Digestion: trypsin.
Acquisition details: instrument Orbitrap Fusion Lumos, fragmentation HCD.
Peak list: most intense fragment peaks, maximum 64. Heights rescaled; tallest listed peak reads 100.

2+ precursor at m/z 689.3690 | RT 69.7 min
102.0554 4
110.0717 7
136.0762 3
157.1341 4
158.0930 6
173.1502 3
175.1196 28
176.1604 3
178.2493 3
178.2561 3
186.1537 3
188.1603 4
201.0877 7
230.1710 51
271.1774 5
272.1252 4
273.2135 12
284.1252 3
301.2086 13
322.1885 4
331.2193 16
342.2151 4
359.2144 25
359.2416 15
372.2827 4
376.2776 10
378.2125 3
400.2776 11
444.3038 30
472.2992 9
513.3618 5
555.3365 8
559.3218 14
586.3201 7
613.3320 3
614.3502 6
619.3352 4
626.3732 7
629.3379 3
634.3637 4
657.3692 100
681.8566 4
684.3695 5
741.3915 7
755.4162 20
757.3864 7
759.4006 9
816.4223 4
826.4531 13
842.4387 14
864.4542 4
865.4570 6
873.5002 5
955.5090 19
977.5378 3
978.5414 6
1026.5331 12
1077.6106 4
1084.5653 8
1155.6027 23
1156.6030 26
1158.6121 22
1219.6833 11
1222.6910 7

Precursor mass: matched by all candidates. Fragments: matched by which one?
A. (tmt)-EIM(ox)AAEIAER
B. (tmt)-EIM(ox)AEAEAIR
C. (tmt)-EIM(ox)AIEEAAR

(tmt)-EIM(ox)AEAEAIR, choice B. In terms of matched b and y ions, the counts are 5 for A, 7 for B and 5 for C.

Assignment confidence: 99%
Identified fragments:
* 657.3692 = prec-CH4SO^2
* 230.1710 = tag ion
* 444.3038 = a(2)
* 175.1196 = y(1)
* 359.2144 = b(1)
* 755.4162 = b(5)-CH4SO
* 331.2193 = a(1)
* 359.2416 = y(3)
* 559.3218 = y(5)
* 842.4387 = y(8)-CH4SO
* 826.4531 = b(6)-CH4SO
* 1026.5331 = b(8)-CH4SO
* 759.4006 = y(7)
* 472.2992 = b(2)
* 555.3365 = b(3)-CH4SO
* 741.3915 = y(7)-H2O
* 626.3732 = b(4)-CH4SO
* 158.0930 = y(1)-NH3
* 271.1774 = y(2)-NH3
* 102.0554 = immonium E
* 272.1252 = int(AEA)
* 342.2151 = y(3)-NH3
* 619.3352 = b(3)